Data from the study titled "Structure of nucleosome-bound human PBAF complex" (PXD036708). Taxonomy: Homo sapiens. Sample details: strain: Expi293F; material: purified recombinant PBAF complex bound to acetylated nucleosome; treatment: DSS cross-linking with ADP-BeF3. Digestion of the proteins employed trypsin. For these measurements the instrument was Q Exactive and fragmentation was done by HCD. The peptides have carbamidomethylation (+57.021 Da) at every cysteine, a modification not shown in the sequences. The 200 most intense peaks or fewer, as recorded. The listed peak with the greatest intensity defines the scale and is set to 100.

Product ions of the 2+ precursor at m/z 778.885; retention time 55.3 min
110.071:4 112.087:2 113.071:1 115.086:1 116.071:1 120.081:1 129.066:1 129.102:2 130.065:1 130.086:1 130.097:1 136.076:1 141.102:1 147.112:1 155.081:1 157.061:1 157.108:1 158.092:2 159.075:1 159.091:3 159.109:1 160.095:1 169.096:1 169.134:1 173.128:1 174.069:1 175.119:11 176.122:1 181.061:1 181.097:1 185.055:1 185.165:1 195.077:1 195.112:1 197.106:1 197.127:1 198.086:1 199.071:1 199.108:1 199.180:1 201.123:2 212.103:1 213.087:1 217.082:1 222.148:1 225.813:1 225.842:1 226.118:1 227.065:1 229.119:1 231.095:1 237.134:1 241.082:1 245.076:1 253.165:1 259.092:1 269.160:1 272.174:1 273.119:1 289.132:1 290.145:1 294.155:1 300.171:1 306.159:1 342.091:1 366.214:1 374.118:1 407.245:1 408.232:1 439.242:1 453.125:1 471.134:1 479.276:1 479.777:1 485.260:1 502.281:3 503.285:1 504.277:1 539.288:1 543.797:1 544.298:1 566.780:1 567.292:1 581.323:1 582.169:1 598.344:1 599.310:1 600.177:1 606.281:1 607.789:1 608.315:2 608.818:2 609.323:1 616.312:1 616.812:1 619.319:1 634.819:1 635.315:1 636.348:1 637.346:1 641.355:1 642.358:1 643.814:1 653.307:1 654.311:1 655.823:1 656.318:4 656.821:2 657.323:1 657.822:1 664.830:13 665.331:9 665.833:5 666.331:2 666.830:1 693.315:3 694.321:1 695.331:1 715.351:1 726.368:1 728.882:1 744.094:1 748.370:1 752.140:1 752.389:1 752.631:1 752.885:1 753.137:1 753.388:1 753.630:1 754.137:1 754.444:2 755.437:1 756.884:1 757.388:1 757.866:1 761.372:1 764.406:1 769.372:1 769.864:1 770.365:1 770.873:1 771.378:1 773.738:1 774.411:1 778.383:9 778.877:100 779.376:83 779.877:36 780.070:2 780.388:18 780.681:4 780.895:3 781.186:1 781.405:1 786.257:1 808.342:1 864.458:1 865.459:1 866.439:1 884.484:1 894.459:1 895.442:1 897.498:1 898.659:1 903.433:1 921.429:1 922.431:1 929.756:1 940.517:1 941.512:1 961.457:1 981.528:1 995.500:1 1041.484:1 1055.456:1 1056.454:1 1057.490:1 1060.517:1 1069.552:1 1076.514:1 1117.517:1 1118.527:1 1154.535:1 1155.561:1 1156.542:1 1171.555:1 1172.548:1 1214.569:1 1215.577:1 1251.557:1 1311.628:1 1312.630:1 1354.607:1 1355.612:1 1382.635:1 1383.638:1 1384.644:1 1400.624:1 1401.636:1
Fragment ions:
175.119 y1 +R
290.145 y2 +D
606.281 y5 +STQ
693.315 y6 +S
808.342 y7 +D
921.429 y8 +L
616.312 y11 2+ +PGR
664.830 y12 2+ +P
229.119 b2 +VE
636.348 b6
864.458 b8 +LD
1382.635 b13
157.108 y1-H2O
158.092 y1-NH3
273.119 y2-NH3
903.433 y8-H2O
1060.517 y9-NH3
1117.517 y10-NH3
1214.569 y11-NH3
607.789 y11-NH3 2+
1311.628 y12-NH3
655.823 y12-H2O 2+
656.318 y12-NH3 2+
619.319 b6-NH3
366.214 b7-H2O 2+
201.123 a2
155.081 internal PG
195.112 internal PP
408.232 internal PPGR
112.087 immonium R-NH3
176.122 y1 isotope
637.346 b6 isotope
656.821 y12-NH3 2+ isotope
657.323 y12-NH3 2+ 2nd isotope
657.822 y12-NH3 2+ 3rd isotope
665.331 y12 2+ isotope
665.833 y12 2+ 2nd isotope
666.331 y12 2+ 3rd isotope
694.321 y6 isotope
695.331 y6 2nd isotope
865.459 b8 isotope
922.431 y8 isotope
1118.527 y10-NH3 isotope
1215.577 y11-NH3 isotope
1312.630 y12-NH3 isotope
1383.638 b13 isotope
1384.644 b13 2nd isotope
Peptide matches:
1. VEPPGRLDSSTQDR 90%
PTMs: none | Calculated mass: 1555.7590 Da | Intensity explained: 18% | Bond coverage: 8 of 13 | Organism: Homo sapiens | Observed mass: 1555.755 Da | Peptide ends: one end was not made by the enzyme